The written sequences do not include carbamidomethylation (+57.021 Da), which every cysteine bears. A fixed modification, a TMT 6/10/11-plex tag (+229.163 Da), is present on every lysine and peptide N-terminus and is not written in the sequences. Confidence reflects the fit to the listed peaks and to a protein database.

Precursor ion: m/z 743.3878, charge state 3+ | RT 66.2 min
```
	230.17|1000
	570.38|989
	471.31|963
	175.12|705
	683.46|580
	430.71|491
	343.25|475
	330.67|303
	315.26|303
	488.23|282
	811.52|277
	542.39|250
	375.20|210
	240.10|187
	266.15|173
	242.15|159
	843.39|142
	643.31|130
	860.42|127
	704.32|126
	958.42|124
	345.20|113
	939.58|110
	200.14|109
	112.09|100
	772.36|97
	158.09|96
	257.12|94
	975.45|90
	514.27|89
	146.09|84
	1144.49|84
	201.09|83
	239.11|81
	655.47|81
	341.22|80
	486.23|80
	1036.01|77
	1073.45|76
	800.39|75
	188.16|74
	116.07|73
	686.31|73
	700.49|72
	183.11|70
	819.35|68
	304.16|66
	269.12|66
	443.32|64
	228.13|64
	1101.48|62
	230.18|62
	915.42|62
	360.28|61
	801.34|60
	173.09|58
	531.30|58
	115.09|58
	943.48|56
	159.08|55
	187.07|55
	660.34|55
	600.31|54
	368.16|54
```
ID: IQVLQQQADDAEERAER
Reliability: almost certain, 99%
Not ruled out: none in contention
Explained intensity: 84% | Bond coverage: 13 of 16 | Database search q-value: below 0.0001 | Stretches of unproven order: Q7-D9, A11-E12
What each peak is: 230.17 [tag ion], 570.38 [b3], 471.31 [b2], 175.12 [y1], 683.46 [b4], 430.71 [y7++], 343.25 [b1], 330.67 [y5++], 315.26 [a1], 488.23 [y8++], 811.52 [b5], 542.39 [a3], 375.20 [y3], 266.15 [y4++], 242.15 [internal-LQ], 843.39 [y7-NH3], 643.31 [y5-NH3], 860.42 [y7], 958.42 [y8-NH3], 939.58 [b6], 200.14 [internal-QV-CO], 112.09 [imm(R-NH3)], 772.36 [y6-NH3], 158.09 [y1-NH3], 257.12 [internal-QQ], 975.45 [y8], 514.27 [y4-NH3], 1144.49 [y10-NH3], 201.09 [internal-AE], 655.47 [a4], 341.22 [internal-QVL], 486.23 [internal-AEER], 1073.45 [y9-NH3], 304.16 [y2], 443.32 [a2], 228.13 [internal-QV], 173.09 [internal-AE-CO], 531.30 [y4], 159.08 [internal-AD-CO], 187.07 [internal-AD], 660.34 [y5]

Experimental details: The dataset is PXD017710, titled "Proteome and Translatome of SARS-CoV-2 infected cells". organism=Homo sapiens. Experimental condition: run type: fraction series; material: cells; fraction: 3. Digestion enzyme: trypsin. Tandem mass spectra were obtained on Q Exactive HF by means of HCD fragmentation.